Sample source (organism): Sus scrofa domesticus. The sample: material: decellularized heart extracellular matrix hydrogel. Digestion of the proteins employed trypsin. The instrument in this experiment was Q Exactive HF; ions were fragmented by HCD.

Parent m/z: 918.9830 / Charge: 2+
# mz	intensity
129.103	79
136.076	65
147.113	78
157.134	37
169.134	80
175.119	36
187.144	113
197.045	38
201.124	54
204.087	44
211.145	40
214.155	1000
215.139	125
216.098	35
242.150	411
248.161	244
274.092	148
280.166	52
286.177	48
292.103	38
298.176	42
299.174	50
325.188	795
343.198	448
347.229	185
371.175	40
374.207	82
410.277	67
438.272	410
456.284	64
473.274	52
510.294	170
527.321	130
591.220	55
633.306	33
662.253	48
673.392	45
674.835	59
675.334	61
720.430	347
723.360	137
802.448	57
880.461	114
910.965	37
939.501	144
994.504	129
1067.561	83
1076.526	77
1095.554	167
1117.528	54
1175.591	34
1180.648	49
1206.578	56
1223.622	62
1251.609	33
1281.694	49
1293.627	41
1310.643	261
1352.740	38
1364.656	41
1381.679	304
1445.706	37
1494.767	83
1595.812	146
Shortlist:
1) (+57.02)-AITIASQTNC(+57.02)PLYVTK - fair, 70%
2) another sequence or form - speculative, 30%
Ion assignments: 147.113 y1 +K, 248.161 y2 +T, 347.229 y3 +V, 510.294 y4 +Y, 720.430 y6 +PL, 880.461 y7 +C(+57.02), 994.504 y8 +N, 1095.554 y9 +T, 1223.622 y10 +Q, 1310.643 y11 +S, 1381.679 y12 +A, 1494.767 y13 +I, 1595.812 y14 +T, 242.150 b2 +(+57.02)-AI, 343.198 b3 +T, 456.284 b4 +I, 527.321 b5 +A, 1117.528 b10, 129.103 y1-H2O, 1206.578 y10-NH3, 1293.627 y11-NH3, 1364.656 y12-NH3, 325.188 b3-H2O, 438.272 b4-H2O, 214.155 a2, 187.144 internal IT-CO, 201.124 internal VT, 211.145 internal PL, 215.139 internal IT, 216.098 internal SQ, 286.177 internal TIA, 371.175 internal C(+57.02)PL, 374.207 internal PLY, 473.274 internal PLYV, 136.076 imm. Y